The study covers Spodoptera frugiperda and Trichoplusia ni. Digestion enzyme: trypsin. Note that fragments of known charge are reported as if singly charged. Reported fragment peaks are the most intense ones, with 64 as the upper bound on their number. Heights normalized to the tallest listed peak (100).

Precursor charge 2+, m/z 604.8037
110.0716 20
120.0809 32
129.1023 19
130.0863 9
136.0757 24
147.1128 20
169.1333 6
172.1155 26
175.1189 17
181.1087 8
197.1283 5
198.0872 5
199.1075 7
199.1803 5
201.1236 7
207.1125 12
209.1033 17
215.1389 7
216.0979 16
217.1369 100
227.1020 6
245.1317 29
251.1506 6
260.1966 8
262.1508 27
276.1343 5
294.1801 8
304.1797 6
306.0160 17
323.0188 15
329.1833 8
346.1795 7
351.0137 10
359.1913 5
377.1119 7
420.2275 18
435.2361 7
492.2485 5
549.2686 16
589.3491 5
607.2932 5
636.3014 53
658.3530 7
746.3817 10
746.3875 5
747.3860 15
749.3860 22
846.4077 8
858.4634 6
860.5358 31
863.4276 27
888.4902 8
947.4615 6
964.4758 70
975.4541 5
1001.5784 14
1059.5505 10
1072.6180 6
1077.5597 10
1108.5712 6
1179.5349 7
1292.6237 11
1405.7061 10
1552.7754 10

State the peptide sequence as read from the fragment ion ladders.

In neutral form, the 2+ precursor at m/z 604.8037 has a mass of 1207.593 Da.

y ladder, starting at 19.018 for water plus a proton, read from the C-terminus:
y1 147.1128: +128.0950 = K
y2 260.1966: +113.0838 = L/I
y3 420.2275: +160.0309 = C(+57.02)
y4 549.2686: +129.0411 = E
y5 636.3014: +87.0328 = S
y6 749.3860: +113.0846 = L/I
y7 863.4276: +114.0416 = N
y8 964.4758: +101.0482 = T
y9 1077.5597: +113.0839 = L/I
Step from the last y ion to MH+: 131.04 = M

b series, reading in from the N-terminus, initial value a proton (1.007):
b2 245.1317: +244.1244 = a gap that could be F + P, or L/I + M
b3 346.1795: +101.0478 = T

The matching peptide is MLTNISEC[Carbamidomethyl]LK; 1207.594 Da is its calculated mass. The mass differences alone cannot distinguish L from I.

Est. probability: 99%
Peak annotations: 129.1023 is y1-18, 130.0863 is y1-17, 147.1128 is y1, 197.1283 is internal-LT-18, 198.0872 is internal-TN-18, 201.1236 is internal-IS, 215.1389 is internal-LT, 216.0979 is internal-TN, 217.1369 is a2, 245.1317 is b2, 260.1966 is y2, 329.1833 is internal-LTN, 346.1795 is b3, 377.1119 is internal-SEC[Carbamidomethyl], 420.2275 is y3, 549.2686 is y4, 636.3014 is y5, 749.3860 is y6, 846.4077 is y7-17, 863.4276 is y7, 964.4758 is y8, 1059.5505 is y9-18, 1077.5597 is y9